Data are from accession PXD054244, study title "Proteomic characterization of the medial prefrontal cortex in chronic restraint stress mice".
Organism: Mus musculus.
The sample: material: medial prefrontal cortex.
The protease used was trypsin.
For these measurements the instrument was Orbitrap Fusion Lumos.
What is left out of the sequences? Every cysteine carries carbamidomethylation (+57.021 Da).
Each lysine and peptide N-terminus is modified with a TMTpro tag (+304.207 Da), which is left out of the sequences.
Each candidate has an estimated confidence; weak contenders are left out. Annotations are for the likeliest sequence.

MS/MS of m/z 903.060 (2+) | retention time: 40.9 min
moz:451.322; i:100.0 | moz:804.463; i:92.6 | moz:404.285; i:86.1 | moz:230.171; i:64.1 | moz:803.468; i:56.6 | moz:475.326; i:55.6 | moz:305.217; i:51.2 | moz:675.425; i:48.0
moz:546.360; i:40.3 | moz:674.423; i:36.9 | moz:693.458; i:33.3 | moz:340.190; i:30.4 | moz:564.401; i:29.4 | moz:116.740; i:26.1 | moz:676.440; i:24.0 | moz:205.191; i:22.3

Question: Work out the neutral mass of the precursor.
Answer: Computed: 1804.105 Da. Method: (m/z − 1.00728) × 2.

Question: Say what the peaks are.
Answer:
  305.217 tag ion
  340.190 int PIE
  404.285 b1
  451.322 y1
  475.326 b2
  546.360 b3
  564.401 y2
  674.423 b4
  693.458 y3
  803.468 b5

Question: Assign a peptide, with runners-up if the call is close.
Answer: VAAQEVPIEIK - near certain, 99%

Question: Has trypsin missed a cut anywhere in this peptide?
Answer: Count: 0.